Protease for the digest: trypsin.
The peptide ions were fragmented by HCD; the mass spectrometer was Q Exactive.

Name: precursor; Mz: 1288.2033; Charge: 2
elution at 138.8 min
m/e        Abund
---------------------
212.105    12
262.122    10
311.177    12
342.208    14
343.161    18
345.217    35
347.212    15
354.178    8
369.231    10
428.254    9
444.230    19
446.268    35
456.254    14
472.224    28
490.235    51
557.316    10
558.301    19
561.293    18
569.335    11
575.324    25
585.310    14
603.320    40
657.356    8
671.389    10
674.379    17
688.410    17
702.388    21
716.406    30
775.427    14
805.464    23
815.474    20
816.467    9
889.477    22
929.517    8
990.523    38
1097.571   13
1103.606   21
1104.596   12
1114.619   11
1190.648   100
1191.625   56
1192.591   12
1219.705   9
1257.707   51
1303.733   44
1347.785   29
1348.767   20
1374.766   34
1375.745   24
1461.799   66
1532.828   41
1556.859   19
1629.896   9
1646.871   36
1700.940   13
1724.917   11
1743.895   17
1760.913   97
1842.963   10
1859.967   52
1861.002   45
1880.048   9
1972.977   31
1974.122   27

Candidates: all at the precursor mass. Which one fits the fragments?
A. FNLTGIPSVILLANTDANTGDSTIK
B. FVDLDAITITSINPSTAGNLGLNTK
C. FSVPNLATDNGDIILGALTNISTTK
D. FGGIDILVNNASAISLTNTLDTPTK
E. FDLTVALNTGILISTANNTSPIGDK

D (FGGIDILVNNASAISLTNTLDTPTK). Series b and y, matched ions: 3 for A, 2 for B, 0 for C, 22 for D and 0 for E.

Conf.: 99%
Peaks accounted for: 262.12 b3 | 342.21 IDI internal | 345.22 y3 | 428.25 y4-H2O | 446.27 y4 | 472.22 b5-H2O | 490.24 b5 | 561.29 y5 | 575.32 a6 | 585.31 b6-H2O | 603.32 b6 | 657.36 y6-NH3 | 674.38 y6 | 688.41 a7 | 716.41 b7 | 775.43 y7 | 815.47 b8 | 889.48 y8 | 929.52 b9 | 990.52 y9 | 1097.57 b11-NH3 | 1103.61 y10 | 1190.65 y11 | 1303.73 y12 | 1374.77 y13 | 1461.80 y14 | 1532.83 y15 | 1646.87 y16 | 1743.90 y17-NH3 | 1760.91 y17 | 1842.96 y18-NH3 | 1859.97 y18